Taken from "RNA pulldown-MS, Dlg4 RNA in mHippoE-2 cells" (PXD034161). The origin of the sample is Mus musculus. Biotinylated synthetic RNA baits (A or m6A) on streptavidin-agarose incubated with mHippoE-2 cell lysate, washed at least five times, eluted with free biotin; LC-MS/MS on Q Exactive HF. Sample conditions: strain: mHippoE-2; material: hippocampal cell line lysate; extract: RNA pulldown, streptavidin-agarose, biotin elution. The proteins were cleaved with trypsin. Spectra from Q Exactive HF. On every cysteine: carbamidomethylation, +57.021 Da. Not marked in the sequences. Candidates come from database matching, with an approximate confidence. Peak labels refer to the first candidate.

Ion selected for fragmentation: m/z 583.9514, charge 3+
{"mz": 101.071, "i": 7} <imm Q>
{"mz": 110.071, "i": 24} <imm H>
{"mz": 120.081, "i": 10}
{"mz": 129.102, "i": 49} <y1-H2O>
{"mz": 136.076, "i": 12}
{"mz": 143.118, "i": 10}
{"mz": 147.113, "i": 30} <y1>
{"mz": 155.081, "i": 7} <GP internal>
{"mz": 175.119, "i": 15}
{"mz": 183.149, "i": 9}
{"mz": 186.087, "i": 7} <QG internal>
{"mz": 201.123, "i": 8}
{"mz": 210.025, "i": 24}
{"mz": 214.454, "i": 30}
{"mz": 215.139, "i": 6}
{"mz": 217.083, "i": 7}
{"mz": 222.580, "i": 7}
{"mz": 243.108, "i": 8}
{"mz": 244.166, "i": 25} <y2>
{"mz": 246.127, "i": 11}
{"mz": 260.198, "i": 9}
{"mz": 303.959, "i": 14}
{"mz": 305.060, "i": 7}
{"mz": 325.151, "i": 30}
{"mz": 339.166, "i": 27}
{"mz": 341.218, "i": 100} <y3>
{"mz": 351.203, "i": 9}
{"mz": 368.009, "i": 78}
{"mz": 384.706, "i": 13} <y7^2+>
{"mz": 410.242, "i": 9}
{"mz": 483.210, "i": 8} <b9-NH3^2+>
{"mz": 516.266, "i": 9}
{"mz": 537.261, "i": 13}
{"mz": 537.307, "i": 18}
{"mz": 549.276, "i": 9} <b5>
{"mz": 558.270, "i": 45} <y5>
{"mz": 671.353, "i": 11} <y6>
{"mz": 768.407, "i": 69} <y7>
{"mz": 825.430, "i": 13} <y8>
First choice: SPHVQTM(ox)QGPLGCPPK (confidence 99%)
Molecular formula: C74H120N22O23S2; Explained intensity: 52%; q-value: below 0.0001; Protein: Plectin (Plec, Q9QXS1); Species: Mus musculus; Measured neutral mass: 1748.832 Da; Residues whose order the peaks leave open: S1-Q5, T6-Q8, G12-C13